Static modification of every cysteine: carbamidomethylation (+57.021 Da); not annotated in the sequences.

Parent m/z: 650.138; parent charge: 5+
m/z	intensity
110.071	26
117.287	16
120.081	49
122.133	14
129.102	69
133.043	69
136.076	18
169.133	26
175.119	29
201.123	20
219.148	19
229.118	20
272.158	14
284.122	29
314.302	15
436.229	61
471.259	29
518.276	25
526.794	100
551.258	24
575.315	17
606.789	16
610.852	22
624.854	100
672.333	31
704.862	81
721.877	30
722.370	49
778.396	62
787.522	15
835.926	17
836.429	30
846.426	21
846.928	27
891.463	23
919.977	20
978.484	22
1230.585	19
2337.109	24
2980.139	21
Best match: KLGGDPEKINPVCPADLVIDHSIQVDFNR
P(correct): 99%
Mods: only the fixed ones | Calculated monoisotopic mass: 3245.6503 Da | Intensity explained: 76% | Residues whose order the peaks leave open: K1-D5, P6-N10, P14-A15, D20-H21, Q24-V25, F27-N28
What each peak is: {"110.071": "imm. H", "120.081": "imm. F", "133.043": "imm. C(cam)", "175.119": "y1", "201.123": "SI internal", "229.118": "DL internal", "284.122": "PAD internal", "436.229": "y3", "471.259": "b5", "518.276": "b10-17^2", "526.794": "b10^2", "551.258": "y4", "575.315": "b11^2", "606.789": "y10-18^2", "624.854": "b12^2", "672.333": "y11^2", "704.862": "b13^2", "721.877": "y12^2", "778.396": "y6", "835.926": "y14^2", "836.429": "y14^2 M+1", "846.426": "b16^2", "846.928": "b16^2 M+1", "891.463": "y7", "919.977": "y16^2", "978.484": "y8", "1230.585": "y10"}

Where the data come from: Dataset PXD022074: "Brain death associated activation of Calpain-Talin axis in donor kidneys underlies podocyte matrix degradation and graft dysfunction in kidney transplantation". In terms of species, the sample is from Homo sapiens. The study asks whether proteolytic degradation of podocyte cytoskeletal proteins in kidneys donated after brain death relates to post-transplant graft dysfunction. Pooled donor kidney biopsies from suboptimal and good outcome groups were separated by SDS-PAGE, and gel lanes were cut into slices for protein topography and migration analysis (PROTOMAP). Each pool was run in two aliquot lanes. Conditions of this sample: run type: fraction series; material: kidney cortex biopsy, pooled; fraction: gel slice 08. The sample was digested using trypsin. The peptides were measured on Q Exactive HF.